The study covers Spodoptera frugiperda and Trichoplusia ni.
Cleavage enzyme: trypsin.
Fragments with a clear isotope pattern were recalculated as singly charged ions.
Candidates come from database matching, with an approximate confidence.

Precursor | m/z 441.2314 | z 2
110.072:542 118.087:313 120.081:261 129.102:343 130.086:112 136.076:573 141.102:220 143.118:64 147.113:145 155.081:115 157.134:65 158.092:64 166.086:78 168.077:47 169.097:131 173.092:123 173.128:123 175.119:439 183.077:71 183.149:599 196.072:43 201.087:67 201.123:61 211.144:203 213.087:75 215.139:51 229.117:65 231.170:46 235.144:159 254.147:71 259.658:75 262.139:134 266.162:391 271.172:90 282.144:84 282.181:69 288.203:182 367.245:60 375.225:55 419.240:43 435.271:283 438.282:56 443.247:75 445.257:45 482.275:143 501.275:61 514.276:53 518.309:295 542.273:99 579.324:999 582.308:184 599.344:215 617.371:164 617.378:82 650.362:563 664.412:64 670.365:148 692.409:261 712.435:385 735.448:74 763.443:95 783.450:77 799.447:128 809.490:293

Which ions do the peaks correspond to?
immonium F 120.081, y1-NH3 158.092, a2 173.092, y1 175.119, b2-H2O 183.077, b2 201.087, b3-H2O 282.144, y2 288.203, y3 435.271, y4-CH4SO 518.309, y4 582.308, y5-CH4SO 617.378

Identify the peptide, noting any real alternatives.
EAVM[+15.9949]FLR
Reliability: near certain

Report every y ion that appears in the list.
y1, y2, y3 and y4.

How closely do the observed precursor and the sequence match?
Error +0.6 ppm vs. calculated m/z 441.2311.

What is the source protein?
Dihydrolipoyllysine-residue succinyltransferase component of 2-oxoglutarate dehydrogenase complex, mitochondrial (LOC118278521, A0A9R0DHN7, Spodoptera frugiperda), residues 447 to 453 (other genes whose proteins hold it: 1).

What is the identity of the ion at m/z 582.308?
The peak at m/z 582.308 is assigned to y4, which represents the last 4 residues (MFLR), charge 1+.